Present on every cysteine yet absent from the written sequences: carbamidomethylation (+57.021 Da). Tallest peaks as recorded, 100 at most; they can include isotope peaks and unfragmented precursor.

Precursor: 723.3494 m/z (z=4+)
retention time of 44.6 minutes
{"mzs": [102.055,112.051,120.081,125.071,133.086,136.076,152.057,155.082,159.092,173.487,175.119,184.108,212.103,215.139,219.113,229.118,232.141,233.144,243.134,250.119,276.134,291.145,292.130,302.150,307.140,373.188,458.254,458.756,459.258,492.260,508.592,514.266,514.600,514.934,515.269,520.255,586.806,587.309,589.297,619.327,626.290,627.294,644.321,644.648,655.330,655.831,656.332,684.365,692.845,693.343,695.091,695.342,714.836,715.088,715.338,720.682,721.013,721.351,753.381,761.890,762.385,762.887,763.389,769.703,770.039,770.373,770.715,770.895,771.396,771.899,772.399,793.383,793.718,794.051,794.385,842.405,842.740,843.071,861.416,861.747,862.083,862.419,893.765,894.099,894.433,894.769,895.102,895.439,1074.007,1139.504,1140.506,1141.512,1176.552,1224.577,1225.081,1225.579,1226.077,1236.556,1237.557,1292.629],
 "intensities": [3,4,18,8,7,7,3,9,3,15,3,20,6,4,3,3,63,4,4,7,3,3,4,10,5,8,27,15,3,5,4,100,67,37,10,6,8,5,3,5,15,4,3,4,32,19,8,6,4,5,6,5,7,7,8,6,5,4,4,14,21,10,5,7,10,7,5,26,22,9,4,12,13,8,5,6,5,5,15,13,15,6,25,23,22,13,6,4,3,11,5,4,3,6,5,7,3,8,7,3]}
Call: NPPGFAFVEFEDPRDAADAVRELDGR
Probability: 99%
Close rivals: nothing close
PTMs: none | Chemical formula: C127H188N36O42 | Monoisotopic mass: 2889.3682 Da | Matched intensity: 76% | Bond coverage: 13 of 25 | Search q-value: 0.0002 | Protein: Serine/arginine-rich splicing factor 3 (SRSF3, P84103) | Protein's organism: Homo sapiens | Measured neutral mass: 2889.368 Da | Residues whose order the peaks leave open: N1-P2, V8-D12, P13-R14, A16-D18, A19-R21, E22-D24
Peak annotations: y_1 175.119; y_2 232.141; y_5 589.297; y_8^2 458.254; y_11^2 586.806; y_12^2 644.321; y_14^2 770.895; y_14^3 514.266; y_19^3 720.682; y_20^3 769.703; y_21^3 793.383; y_22^3 842.405; y_23^3 861.416; y_24^3 893.765; b_2 212.103; y_14-H2O^2 761.890; y_14-NH3^2 762.385; b_3-H2O 291.145; b_3-NH3 292.130; a_2 184.108; int. PG 155.082; int. EL-CO 215.139; int. FA 219.113; int. VE 229.118; int. EL 243.134; int. GFA 276.134; int. PGF 302.150; int. PGFA 373.188; int. PGFAF 520.255; int. PGFAFV 619.327; int. PRDAAD 626.290; imm E 102.055; imm F 120.081; y_2 13C 233.144; y_8^2 13C 458.756; y_8^2 13C2 459.258; y_14^3 13C 514.600; y_14^3 13C2 514.934; y_14^3 13C3 515.269; y_11^2 13C 587.309; int. PRDAAD 13C 627.294; y_19^3 13C 721.013; y_19^3 13C2 721.351; y_14-NH3^2 13C 762.887; y_14-NH3^2 13C2 763.389; y_20^3 13C 770.039; y_20^3 13C2 770.373; y_14^2 13C 771.396; y_14^2 13C2 771.899; y_14^2 13C3 772.399; y_21^3 13C 793.718; y_21^3 13C2 794.051; y_21^3 13C3 794.385; y_22^3 13C 842.740; y_22^3 13C2 843.071; y_23^3 13C 861.747; y_23^3 13C2 862.083; y_23^3 13C3 862.419; y_24^3 13C 894.099; y_24^3 13C2 894.433; y_24^3 13C3 894.769

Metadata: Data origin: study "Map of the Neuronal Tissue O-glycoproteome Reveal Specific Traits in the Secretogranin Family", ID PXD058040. The sample material stems from Homo sapiens. Sample conditions: strain: SH-SY5Y; material: conditioned culture medium (secretome); genotype: wild type; medium: serum-free RPMI. The proteins were cleaved with trypsin. The measurements used Orbitrap Fusion as the mass spectrometer and HCD for fragmentation.